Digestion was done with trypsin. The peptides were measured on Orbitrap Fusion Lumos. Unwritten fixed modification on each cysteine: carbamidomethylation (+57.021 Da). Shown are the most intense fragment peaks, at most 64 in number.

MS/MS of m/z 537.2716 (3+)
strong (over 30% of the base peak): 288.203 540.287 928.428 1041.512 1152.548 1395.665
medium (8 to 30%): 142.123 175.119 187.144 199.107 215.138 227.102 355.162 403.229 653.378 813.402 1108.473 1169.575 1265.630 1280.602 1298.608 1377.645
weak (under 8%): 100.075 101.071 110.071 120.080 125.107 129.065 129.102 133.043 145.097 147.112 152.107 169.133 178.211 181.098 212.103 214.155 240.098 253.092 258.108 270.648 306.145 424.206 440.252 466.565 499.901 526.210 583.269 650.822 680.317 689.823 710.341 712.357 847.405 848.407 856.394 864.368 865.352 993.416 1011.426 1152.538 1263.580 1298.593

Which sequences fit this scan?
LTPEQLDCIHDIR, secure

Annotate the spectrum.
y1 +R 175.119 | y2 +I 288.203 | y3 +D 403.229 | y4 +H 540.287 | y4^2 270.648 | y6 +CI 813.402 | y7 +D 928.428 | y8 +L 1041.512 | y9 +Q 1169.575 | y10 +E 1298.608 | y11 +P 1395.665 | b2 +LT 215.138 | y9-NH3 1152.548 | y10-H2O 1280.602 | y11-H2O 1377.645 | y11-NH3^2 689.823 | a2 187.144 | int(TP-H2O) 181.098 | int(TP) 199.107 | int(PE) 227.102 | int(EQ-H2O) 240.098 | int(HD) 253.092 | int(EQ) 258.108 | int(PEQ) 355.162 | int(DCIH) 526.210 | int(PEQLD) 583.269 | Q immonium 101.071 | H immonium 110.071 | C(cam) immonium 133.043